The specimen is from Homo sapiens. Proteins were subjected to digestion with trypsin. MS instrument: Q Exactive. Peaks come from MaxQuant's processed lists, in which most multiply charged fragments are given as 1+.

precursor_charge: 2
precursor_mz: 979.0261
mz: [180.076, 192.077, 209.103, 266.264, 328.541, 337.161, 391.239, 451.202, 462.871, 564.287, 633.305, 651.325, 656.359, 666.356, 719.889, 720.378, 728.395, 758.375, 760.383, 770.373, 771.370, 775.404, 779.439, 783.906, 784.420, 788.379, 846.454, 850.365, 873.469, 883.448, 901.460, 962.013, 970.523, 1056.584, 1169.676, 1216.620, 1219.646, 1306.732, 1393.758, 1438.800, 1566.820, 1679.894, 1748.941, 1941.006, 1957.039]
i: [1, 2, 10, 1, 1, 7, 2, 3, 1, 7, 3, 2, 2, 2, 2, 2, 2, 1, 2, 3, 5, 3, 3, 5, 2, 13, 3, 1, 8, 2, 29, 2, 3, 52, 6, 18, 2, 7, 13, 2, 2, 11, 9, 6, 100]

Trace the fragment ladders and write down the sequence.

Neutral precursor mass: 1956.038 Da, from m/z 979.0261 at charge 2+.

The y series is read from the C-terminus and starts from water plus a proton (19.018):
y? 391.239: +372.221 = a gap that this step does not resolve
y? 775.404: +384.165 = a gap that this step does not resolve
y? 846.454: +71.050 = A
y? 1056.584: +210.130 = perhaps L/I + P (order unknown)
y? 1169.676: +113.092 = L/I
y? 1306.732: +137.056 = H
y? 1393.758: +87.026 = S
y? 1748.941: +355.183 = a gap that this step does not resolve
Last y ion to whole peptide (MH+): 208.10 = perhaps A + H (order unknown)

b fragments, read from the N-terminus, starting with one proton (1.007):
b2 209.103: +208.096 = perhaps A + H (order unknown)
b3 337.161: +128.058 = Q
b4 451.202: +114.041 = N
b5 564.287: +113.085 = L/I
b6 651.325: +87.038 = S
b7 788.379: +137.054 = H
b8 901.460: +113.081 = L/I
b? 1566.820: +665.360 = a gap that this step does not resolve
b? 1679.894: +113.074 = L/I
Step from the final b ion to the whole peptide (MH+ - H2O): 259.14 = perhaps K + M (order unknown)

Combined: {208.096}QNLSHL{210.130}A{384.165}L{259.14}. These steps give only the mass of each gap. Each L may be isoleucine.

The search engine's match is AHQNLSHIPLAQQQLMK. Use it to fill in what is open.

- AH: calculated 208.096, observed 208.096
- PL: calculated 210.137, observed 210.130
- QQQ: calculated 384.176, observed 384.165
- MK: calculated 259.135, observed 259.14
Calculated mass 1956.036 Da; observed 1956.038 Da.

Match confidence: 99%
Peak annotations: 209.10 (b2+), 337.16 (b3+), 391.24 (y3+), 451.20 (b4+), 564.29 (b5+), 633.31 (b6-H2O+), 651.33 (b6+), 666.36 (internal PLAQQQ), 719.89 (b13++), 758.38 (y6-NH3+), 760.38 (a7+), 770.37 (b7-H2O+), 775.40 (y6+), 783.91 (b14++), 788.38 (b7+), 846.45 (y7+), 873.47 (a8+), 883.45 (b8-H2O+), 901.46 (b8+), 970.52 (parent-NH3++), 1056.58 (y9+), 1169.68 (y10+), 1306.73 (y11+), 1393.76 (y12+), 1566.82 (b14+), 1679.89 (b15+), 1748.94 (y15+), 1957.04 (parent+)